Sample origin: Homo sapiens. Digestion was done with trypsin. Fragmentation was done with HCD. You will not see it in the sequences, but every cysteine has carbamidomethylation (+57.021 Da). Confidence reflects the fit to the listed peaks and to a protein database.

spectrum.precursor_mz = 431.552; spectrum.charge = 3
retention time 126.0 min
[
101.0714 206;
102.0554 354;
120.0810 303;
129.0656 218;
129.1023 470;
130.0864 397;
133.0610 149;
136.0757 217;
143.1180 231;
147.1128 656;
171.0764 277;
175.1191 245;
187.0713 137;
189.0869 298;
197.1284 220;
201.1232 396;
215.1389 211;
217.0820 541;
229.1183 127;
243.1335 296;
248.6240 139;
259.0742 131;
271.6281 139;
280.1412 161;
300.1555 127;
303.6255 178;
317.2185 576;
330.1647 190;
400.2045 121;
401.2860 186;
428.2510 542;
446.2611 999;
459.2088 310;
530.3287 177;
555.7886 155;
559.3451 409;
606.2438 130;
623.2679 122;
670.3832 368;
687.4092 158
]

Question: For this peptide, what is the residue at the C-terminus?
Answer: Lysine (K).

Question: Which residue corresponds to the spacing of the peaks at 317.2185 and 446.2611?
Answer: The separation is 129.0426, consistent with glutamate (E) at residue mass 129.0426.

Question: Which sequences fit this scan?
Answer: TDLEM(ox)QIEGLK (99%)

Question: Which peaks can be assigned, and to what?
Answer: 101.0714 [Q immonium]; 102.0554 [E immonium]; 129.1023 [y1-18]; 130.0864 [y1-17]; 147.1128 [y1]; 187.0713 [EG internal]; 189.0869 [a2]; 201.1232 [DL-28 internal]; 215.1389 [LE-28 internal]; 217.0820 [b2]; 229.1183 [DL internal]; 243.1335 [LE internal]; 300.1555 [IEG internal]; 317.2185 [y3]; 330.1647 [b3]; 428.2510 [y4-18]; 446.2611 [y4]; 459.2088 [b4]; 559.3451 [y5]; 606.2438 [b5]; 670.3832 [y6-17]; 687.4092 [y6]

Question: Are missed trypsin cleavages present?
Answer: Count: 0.